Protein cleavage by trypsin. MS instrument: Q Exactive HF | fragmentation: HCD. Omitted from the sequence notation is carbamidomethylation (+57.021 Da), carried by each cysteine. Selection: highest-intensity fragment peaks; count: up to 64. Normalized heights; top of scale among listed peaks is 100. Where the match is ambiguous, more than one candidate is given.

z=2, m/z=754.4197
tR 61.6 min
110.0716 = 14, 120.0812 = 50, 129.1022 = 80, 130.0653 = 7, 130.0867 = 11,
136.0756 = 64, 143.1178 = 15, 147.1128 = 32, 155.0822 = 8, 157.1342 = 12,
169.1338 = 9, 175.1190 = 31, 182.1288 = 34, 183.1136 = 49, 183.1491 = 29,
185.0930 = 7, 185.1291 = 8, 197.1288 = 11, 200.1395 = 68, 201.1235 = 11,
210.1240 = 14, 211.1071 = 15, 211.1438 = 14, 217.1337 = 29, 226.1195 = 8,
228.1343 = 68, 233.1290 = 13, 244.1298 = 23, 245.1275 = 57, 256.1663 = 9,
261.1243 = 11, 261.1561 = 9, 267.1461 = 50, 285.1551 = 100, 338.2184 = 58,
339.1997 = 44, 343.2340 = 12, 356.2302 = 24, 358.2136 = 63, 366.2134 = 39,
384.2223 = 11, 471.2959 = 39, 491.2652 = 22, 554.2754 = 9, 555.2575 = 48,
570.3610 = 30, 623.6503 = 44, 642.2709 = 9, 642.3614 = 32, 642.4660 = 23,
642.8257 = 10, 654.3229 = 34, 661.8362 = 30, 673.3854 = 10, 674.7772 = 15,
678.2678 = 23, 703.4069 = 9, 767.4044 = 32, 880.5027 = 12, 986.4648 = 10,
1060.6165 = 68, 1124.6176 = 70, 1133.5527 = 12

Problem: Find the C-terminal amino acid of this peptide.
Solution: K, that is, lysine.

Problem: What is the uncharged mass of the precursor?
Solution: 1506.825 Da, found by subtracting 1.00728 from the m/z and multiplying the difference by 2.

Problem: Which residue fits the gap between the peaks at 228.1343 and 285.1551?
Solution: A gap of 57.0208 fits glycine (G), residue mass 57.0215.

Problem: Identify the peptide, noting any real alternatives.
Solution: QVGVPFIIVFM(+15.99)NK - 99%

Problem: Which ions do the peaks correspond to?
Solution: 285.16: b3; 129.10: y1-H2O; 1124.62: y9; 200.14: a2; 1060.62: y9-CH4SO; 228.13: b2; 358.21: internal PFI; 267.15: b3-H2O; 120.08: immonium F; 555.26: y4; 366.21: b4-H2O; 471.30: internal PFII; 654.32: y5; 147.11: y1; 767.40: y6; 570.36: internal PFIIV; 356.23: a4; 244.13: y2-NH3; 211.11: b2-NH3; 210.12: b2-H2O; 880.50: y7; 384.22: b4; 130.09: y1-NH3; 256.17: internal VGV; 261.16: y2